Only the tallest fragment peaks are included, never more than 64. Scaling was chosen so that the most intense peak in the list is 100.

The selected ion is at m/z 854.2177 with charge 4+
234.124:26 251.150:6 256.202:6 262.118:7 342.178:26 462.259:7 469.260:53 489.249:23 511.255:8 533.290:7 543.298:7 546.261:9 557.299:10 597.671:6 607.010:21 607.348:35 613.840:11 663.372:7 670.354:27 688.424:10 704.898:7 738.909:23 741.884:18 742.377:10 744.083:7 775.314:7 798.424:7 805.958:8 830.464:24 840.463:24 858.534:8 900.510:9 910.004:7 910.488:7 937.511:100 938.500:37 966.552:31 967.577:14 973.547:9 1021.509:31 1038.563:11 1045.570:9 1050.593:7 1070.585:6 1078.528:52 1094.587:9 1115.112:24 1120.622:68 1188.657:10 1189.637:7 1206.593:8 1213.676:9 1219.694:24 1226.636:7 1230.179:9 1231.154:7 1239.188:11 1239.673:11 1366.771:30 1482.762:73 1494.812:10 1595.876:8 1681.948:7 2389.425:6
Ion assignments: 462.259 (y(4)) | 533.290 (y(5) +A) | 670.354 (y(6) +H) | 937.511 (y(9) +PAV) | 469.260 (y(9)^2) | 1038.563 (y(10) +T) | 1482.762 (y(14)) | 741.884 (y(14)^2) | 798.424 (y(15)^2 +L) | 1094.587 (y(21)^2) | 262.118 (b(2) +NF) | 840.463 (b(7)) | 557.299 (b(9)^2 +C(cam)L) | 613.840 (b(10)^2 +L) | 663.372 (b(11)^2 +V) | 805.958 (b(14)^2 +TLA) | 1681.948 (b(15) +A) | 910.004 (b(16)^2 +H) | 607.010 (b(16)^3) | 966.552 (b(17)^2 +L) | 1050.593 (b(19)^2 +PA) | 1115.112 (b(20)^2 +E) | 1188.657 (b(21)^2 +F) | 1239.188 (b(22)^2 +T) | 704.898 (b(12)-H2O^2) | 1230.179 (b(22)-H2O^2) | 234.124 (a(2)) | 251.150 (int HL) | 546.261 (int PAEFT) | 607.348 (b(16)^3 13C)
Call: NFKLLSHC(cam)LLVTLAAHLPAEFTPAVHASLDK
Confidence in the match: high, 99%
PTMs: carbamidomethylation on C8
Formula: C157H249N41O42S
Calculated mass: 3412.8330 Da
Share of listed intensity explained: 52%
Bonds covered: 16 of 30
From protein: Hemoglobin subunit alpha (HBA1, P69905)
Position in protein: 98-128
Observed mass: 3412.842 Da
Order not shown by the fragments: N1-F2, K3-H7, C8-L9, T12-A14, P18-A19, P23-V25, S28-K31

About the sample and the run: Sampled organism(s): Homo sapiens. Fragmentation was carried out by HCD.